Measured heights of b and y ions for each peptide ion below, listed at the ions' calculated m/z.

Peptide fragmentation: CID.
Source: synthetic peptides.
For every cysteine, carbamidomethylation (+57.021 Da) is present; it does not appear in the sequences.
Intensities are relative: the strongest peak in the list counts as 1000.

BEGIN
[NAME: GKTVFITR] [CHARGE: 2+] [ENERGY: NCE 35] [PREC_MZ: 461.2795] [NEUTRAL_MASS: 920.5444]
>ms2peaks
175.119(50) (y1+)
186.124(530) (b2+)
268.663(100) (y4++)
276.167(70) (y2+)
287.171(80) (b3+)
323.700(20) (b6++)
368.721(100) (y6++)
374.224(20) (b7++)
386.240(170) (b4+)
389.251(130) (y3+)
432.769(50) (y7++)
533.308(40) (b5+)
536.319(490) (y4+)
635.388(440) (y5+)
646.392(150) (b6+)
736.435(1000) (y6+)
747.440(40) (b7+)
END

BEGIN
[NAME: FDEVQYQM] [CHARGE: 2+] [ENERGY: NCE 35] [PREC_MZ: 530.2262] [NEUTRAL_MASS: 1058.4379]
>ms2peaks
150.058(77) (y1+)
263.103(423) (b2+)
392.145(346) (b3+)
441.180(615) (y3+)
491.214(385) (b4+)
619.272(77) (b5+)
668.307(538) (y5+)
782.336(346) (b6+)
797.350(615) (y6+)
910.394(1000) (b7+)
912.377(269) (y7+)
END

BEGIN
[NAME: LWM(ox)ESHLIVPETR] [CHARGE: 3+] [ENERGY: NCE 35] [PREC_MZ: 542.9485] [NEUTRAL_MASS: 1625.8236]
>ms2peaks
175.119(20) (y1+)
251.635(180) (y4++)
276.167(210) (y2+)
300.171(300) (b2+)
301.169(60) (y5++)
400.673(70) (b6++)
405.209(50) (y3+)
414.253(10) (y7++)
447.206(10) (b3+)
457.215(210) (b7++)
482.782(10) (y8++)
502.262(1000) (y4+)
513.758(380) (b8++)
526.298(130) (y9++)
563.292(330) (b9++)
576.249(50) (b4+)
590.820(180) (y10++)
601.330(380) (y5+)
611.818(20) (b10++)
663.281(10) (b5+)
664.337(950) (y11++)
676.339(40) (b11++)
714.414(160) (y6+)
757.377(310) (y12++)
800.340(60) (b6+)
827.499(60) (y7+)
913.424(130) (b7+)
1026.508(150) (b8+)
1125.576(140) (b9+)
END

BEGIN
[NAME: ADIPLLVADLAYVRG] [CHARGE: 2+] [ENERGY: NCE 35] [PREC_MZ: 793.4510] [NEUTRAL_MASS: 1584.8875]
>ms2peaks
232.140(40) (y2+)
300.155(30) (b3+)
331.209(80) (y3+)
397.208(10) (b4+)
482.267(10) (y9++)
494.272(620) (y4+)
510.292(60) (b5+)
565.309(210) (y5+)
595.351(10) (y11++)
623.376(130) (b6+)
643.877(1000) (y12++)
678.393(190) (y6+)
700.419(150) (y13++)
722.445(240) (b7+)
755.935(830) (b14++)
864.457(520) (y8+)
908.509(60) (b9+)
963.526(360) (y9+)
1021.593(130) (b10+)
1076.610(120) (y10+)
1092.630(500) (b11+)
1189.694(30) (y11+)
1255.693(100) (b12+)
1286.747(130) (y12+)
1354.762(140) (b13+)
END

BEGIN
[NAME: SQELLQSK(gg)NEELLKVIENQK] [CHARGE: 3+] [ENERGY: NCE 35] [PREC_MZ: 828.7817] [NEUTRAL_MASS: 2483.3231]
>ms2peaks
316.174(20) (y5++)
345.140(160) (b3+)
389.214(90) (y3+)
429.756(60) (y7++)
458.225(140) (b4+)
486.298(40) (y8++)
514.772(10) (b8++)
518.257(80) (y4+)
542.840(90) (y9++)
571.309(120) (b5+)
571.794(40) (b9++)
607.361(110) (y10++)
631.341(140) (y5+)
636.315(30) (b10++)
671.882(40) (y11++)
699.367(150) (b6+)
728.904(160) (y12++)
730.409(240) (y6+)
757.378(340) (b12++)
786.399(160) (b7+)
813.920(260) (b13++)
849.973(210) (y13++)
858.504(130) (y7+)
877.968(30) (b14++)
893.489(740) (y14++)
927.502(80) (b15++)
957.518(440) (y15++)
971.588(90) (y8+)
984.044(80) (b16++)
1014.060(1000) (y16++)
1028.537(50) (b8+)
1048.565(170) (b17++)
1070.602(400) (y17++)
1084.672(70) (y9+)
1105.587(60) (b18++)
1135.124(750) (y18++)
1142.580(30) (b9+)
1169.616(90) (b19++)
1199.153(40) (y19++)
1213.715(30) (y10+)
1271.623(20) (b10+)
1342.758(10) (y11+)
1400.665(20) (b11+)
1626.833(30) (b13+)
END

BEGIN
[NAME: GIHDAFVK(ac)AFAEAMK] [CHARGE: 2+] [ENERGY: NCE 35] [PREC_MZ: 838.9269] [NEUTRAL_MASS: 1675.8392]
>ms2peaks
278.153(30) (y2+)
308.172(60) (b3+)
349.190(60) (y3+)
423.199(120) (b4+)
478.233(70) (y4+)
494.236(190) (b5+)
549.270(120) (y5+)
564.795(20) (b10++)
600.314(20) (b11++)
627.831(10) (y11++)
641.304(240) (b6+)
664.835(20) (b12++)
685.345(10) (y12++)
696.339(220) (y6+)
700.354(60) (b13++)
740.373(300) (b7+)
753.874(1000) (y13++)
765.874(70) (b14++)
767.376(340) (y7+)
810.416(190) (y14++)
910.478(280) (b8+)
937.481(470) (y8+)
981.515(210) (b9+)
1036.550(390) (y9+)
1128.584(170) (b10+)
1183.618(440) (y10+)
1199.621(140) (b11+)
1254.655(260) (y11+)
1328.663(120) (b12+)
1369.682(300) (y12+)
1399.700(80) (b13+)
1506.741(10) (y13+)
1530.741(70) (b14+)
END

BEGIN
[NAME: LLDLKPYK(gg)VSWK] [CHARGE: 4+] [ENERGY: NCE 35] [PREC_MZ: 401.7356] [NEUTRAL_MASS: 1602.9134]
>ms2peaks
147.113(10) (y1+)
227.175(150) (b2+)
292.194(10) (b5++)
333.192(30) (y2+)
340.721(20) (b6++)
342.202(130) (b3+)
362.550(50) (b8+++)
381.219(20) (y5++)
383.885(70) (y8+++)
395.573(20) (b9+++)
420.224(100) (y3+)
421.580(260) (y9+++)
422.252(180) (b7++)
455.286(190) (b4+)
459.922(1000) (y10+++)
486.610(10) (b11+++)
497.617(590) (y11+++)
511.277(160) (y7++)
519.293(120) (y4+)
575.324(170) (y8++)
631.866(120) (y9++)
689.380(30) (y10++)
END

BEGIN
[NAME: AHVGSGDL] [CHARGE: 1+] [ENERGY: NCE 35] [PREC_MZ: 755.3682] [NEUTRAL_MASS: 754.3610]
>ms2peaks
308.172(450) (b3+)
365.193(80) (b4+)
391.182(40) (y4+)
448.204(60) (y5+)
452.225(120) (b5+)
509.247(110) (b6+)
547.272(1000) (y6+)
624.274(640) (b7+)
684.331(90) (y7+)
END

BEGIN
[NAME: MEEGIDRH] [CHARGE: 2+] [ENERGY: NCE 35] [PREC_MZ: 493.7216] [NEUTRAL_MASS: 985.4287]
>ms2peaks
156.077(125) (y1+)
261.090(708) (b2+)
270.648(42) (y4++)
299.159(42) (y5++)
312.178(438) (y2+)
363.680(542) (y6++)
390.133(271) (b3+)
416.187(312) (b7++)
427.205(688) (y3+)
428.201(458) (y7++)
447.154(208) (b4+)
540.289(167) (y4+)
560.238(62) (b5+)
597.310(896) (y5+)
675.265(146) (b6+)
726.353(1000) (y6+)
831.367(375) (b7+)
855.396(271) (y7+)
END

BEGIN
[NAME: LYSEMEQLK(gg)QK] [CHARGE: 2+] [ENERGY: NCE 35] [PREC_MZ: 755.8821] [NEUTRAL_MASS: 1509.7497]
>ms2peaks
275.171(110) (y2+)
277.155(80) (b2+)
364.187(90) (b3+)
379.730(20) (y5++)
444.251(50) (y6++)
493.229(60) (b4+)
509.771(90) (y7++)
517.309(630) (y3+)
617.808(1000) (y9++)
618.800(10) (b9++)
624.270(100) (b5+)
630.393(350) (y4+)
682.829(40) (b10++)
699.340(810) (y10++)
881.371(170) (b7+)
887.495(430) (y6+)
994.455(260) (b8+)
1018.535(370) (y7+)
1147.578(140) (y8+)
1234.610(290) (y9+)
1236.593(210) (b9+)
1364.651(160) (b10+)
END

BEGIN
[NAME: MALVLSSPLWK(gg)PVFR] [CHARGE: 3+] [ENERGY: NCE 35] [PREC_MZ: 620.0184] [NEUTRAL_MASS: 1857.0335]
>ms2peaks
203.085(130) (b2+)
259.658(20) (y4++)
316.169(360) (b3+)
322.187(20) (y2+)
380.727(80) (y5++)
415.237(230) (b4+)
421.256(10) (y3+)
473.767(270) (y6++)
518.309(420) (y4+)
528.321(140) (b5+)
530.309(40) (y7++)
578.835(310) (y8++)
665.867(430) (y10++)
670.873(60) (b11++)
702.385(30) (b7+)
722.409(1000) (y11++)
760.446(110) (y5+)
771.943(550) (y12++)
828.485(550) (y13++)
864.004(170) (y14++)
912.522(50) (b9+)
946.526(50) (y6+)
1098.602(10) (b10+)
1156.663(20) (y8+)
END

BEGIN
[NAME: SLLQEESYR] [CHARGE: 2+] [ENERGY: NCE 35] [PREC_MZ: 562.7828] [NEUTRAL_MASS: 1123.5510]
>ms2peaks
175.119(40) (y1+)
201.123(180) (b2+)
277.632(60) (y4++)
314.207(160) (b3+)
338.182(100) (y2+)
406.183(80) (y6++)
425.214(200) (y3+)
442.266(120) (b4+)
462.725(1000) (y7++)
519.267(70) (y8++)
554.257(670) (y4+)
571.309(40) (b5+)
683.299(580) (y5+)
700.351(80) (b6+)
787.383(50) (b7+)
811.358(640) (y6+)
924.442(460) (y7+)
950.447(30) (b8+)
END